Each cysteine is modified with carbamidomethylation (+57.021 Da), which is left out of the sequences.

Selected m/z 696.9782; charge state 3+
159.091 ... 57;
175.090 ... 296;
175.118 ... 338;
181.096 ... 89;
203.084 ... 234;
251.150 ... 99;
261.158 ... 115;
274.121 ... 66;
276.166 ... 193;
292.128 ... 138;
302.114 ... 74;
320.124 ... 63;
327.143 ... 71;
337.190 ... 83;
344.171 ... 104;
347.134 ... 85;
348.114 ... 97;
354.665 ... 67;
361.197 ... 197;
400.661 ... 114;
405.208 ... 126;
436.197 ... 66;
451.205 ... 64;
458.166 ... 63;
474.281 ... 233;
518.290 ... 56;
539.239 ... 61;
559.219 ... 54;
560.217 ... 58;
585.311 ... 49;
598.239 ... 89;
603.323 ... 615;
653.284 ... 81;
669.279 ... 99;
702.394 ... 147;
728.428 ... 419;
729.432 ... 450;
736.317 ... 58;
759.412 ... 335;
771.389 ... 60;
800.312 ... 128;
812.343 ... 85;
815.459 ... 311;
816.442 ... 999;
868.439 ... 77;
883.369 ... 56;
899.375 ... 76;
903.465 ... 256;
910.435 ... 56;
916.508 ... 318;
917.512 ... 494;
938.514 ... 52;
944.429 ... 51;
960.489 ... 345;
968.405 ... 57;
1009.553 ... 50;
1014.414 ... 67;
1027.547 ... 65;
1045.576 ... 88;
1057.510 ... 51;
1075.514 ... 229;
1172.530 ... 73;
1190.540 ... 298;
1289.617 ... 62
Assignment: MAAQHNM(ox)VDDGSGGVEIWR
Confidence: 0.99
Modified residues: oxidation on M7
Chemical formula: C86H133N27O30S2
Calculated mass: 2087.9153 Da
Precursor error: -1.2 ppm
Cleavages seen: 15 of 18
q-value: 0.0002
Peaks accounted for:
  159.091 imm(W)
  175.090 a2
  175.118 y1
  203.084 b2
  274.121 b3
  327.143 b6^2
  344.171 y2-NH3
  361.197 y2
  400.661 b7^2
  451.205 int. AQHN
  474.281 y3
  539.239 b5
  585.311 y4-H2O
  603.323 y4
  653.284 b6
  702.394 y5
  736.317 b7-CH4SO
  759.412 y6
  800.312 b7
  899.375 b8
  903.465 y8
  960.489 y9
  1014.414 b9
  1057.510 y10-H2O
  1075.514 y10
  1172.530 y11-H2O
  1190.540 y11
  1289.617 y12

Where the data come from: The specimen is from Mus musculus. Recorded for this sample: strain: Pkd1 flox/flox; Pax8rtTA; TetOCre; material: primary kidney cell culture; extract: anti-Anks3 immunoprecipitate, 75 kDa gel band. The protease used was trypsin. Mass spectrometer: Q Exactive Plus.